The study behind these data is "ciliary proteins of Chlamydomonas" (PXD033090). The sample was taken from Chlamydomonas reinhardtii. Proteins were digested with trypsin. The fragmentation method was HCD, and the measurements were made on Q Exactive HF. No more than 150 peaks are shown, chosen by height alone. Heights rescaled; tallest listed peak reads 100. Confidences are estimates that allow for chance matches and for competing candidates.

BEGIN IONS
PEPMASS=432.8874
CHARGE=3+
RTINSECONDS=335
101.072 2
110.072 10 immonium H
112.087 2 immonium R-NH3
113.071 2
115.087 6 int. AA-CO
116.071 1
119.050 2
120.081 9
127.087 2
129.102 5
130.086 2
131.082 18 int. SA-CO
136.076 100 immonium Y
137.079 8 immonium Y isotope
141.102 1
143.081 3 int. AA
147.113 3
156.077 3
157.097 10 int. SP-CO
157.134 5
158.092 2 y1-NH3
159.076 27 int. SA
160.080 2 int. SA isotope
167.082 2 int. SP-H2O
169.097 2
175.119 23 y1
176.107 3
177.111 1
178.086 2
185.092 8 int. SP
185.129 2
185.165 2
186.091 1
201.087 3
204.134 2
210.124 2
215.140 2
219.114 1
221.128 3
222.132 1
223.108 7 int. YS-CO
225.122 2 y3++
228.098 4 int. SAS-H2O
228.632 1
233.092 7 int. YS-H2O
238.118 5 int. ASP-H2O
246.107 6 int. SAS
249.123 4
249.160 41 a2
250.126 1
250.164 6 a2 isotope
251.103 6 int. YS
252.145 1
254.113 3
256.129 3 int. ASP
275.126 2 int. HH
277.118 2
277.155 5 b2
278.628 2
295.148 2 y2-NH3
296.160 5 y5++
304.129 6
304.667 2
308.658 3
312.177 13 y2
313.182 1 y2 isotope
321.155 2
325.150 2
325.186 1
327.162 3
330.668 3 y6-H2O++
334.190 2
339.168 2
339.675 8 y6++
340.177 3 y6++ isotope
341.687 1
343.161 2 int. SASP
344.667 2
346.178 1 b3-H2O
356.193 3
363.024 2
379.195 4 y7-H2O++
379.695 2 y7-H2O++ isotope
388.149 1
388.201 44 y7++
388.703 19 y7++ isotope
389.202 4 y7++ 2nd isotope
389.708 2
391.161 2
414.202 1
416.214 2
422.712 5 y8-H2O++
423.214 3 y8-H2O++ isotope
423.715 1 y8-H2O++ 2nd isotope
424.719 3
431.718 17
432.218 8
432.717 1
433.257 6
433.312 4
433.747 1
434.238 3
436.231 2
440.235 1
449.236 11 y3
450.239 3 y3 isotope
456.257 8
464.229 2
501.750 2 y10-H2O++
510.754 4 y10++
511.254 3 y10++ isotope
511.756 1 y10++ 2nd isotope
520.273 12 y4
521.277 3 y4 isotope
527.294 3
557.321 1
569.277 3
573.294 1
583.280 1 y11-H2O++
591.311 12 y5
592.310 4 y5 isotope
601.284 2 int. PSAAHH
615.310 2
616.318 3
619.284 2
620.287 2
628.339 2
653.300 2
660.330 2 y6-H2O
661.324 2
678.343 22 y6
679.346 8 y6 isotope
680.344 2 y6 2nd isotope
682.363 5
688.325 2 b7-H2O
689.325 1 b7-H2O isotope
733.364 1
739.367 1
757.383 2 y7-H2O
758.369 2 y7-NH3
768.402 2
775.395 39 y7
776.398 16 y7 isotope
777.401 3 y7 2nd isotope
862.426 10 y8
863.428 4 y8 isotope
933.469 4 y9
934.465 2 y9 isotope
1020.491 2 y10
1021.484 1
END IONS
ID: IYSASPSAAHHR
ID confidence: 0.99
Formula: C56H85N19O17; Calculated mass: 1295.6371 Da; Explained intensity: 75%; Protein match: Flagellar associated protein (CHLRE_05g245701v5, A0A2K3DS96); Protein's organism: Chlamydomonas reinhardtii